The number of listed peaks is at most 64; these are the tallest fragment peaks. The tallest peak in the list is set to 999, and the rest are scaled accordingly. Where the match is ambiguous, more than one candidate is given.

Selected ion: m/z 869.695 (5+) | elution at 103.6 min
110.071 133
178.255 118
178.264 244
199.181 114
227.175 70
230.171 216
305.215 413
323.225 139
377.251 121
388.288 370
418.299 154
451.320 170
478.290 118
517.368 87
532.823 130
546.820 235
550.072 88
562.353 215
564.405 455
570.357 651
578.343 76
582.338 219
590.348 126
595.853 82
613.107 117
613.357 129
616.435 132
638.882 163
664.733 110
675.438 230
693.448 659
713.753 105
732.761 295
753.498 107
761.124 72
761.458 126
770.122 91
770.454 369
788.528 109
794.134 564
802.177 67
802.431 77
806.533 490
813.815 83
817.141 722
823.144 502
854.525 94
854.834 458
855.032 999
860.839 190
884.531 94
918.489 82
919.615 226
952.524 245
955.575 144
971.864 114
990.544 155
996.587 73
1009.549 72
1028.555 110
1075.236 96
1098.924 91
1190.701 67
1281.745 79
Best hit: (tmtpro)-IVVHMAHALK(tmtpro)PGEFGLASIC(cam)N(deam)GGGGASALLIEK(tmtpro)L (75%) / (tmtpro)-IVVHMAHALK(tmtpro)PGEFGLASIC(cam)NGGGGASALLIEK(tmtpro)L at M+1 (5%)
A deamidated peptide is hard to tell from a heavier isotope of the unmodified one.
Interpreted peaks (best match): 110.071 immonium H; 199.181 internal-LL-CO; 227.175 internal-LL; 305.215 whole tag; 377.251 b4++; 418.299 b1; 478.290 b6++; 517.368 b2; 546.820 b7++; 562.353 internal-EK(tmtpro); 564.405 y2; 570.357 b10+++; 582.338 b8++; 616.435 b3; 638.882 b9++; 664.733 b13+++; 675.438 y3-H2O; 693.448 y3; 713.753 b14+++; 732.761 b15+++; 753.498 b4; 770.454 b16+++; 788.528 y4-H2O; 794.134 b17+++; 806.533 y4; 823.144 b18+++; 855.032 b10++; 860.839 b19+++; 884.531 b5; 919.615 y5; 952.524 b21+++; 955.575 b6; 990.544 b23+++; 996.587 b13++; 1009.549 b24+++; 1028.555 b25+++; 1190.701 b17++; 1281.745 b19-H2O++

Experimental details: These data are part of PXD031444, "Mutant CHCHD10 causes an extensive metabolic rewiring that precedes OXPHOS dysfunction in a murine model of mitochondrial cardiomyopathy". Organism: Mus musculus. Experimental condition: material: heart. Cleavage enzyme: trypsin. Run on Orbitrap Fusion Lumos, fragmented with HCD.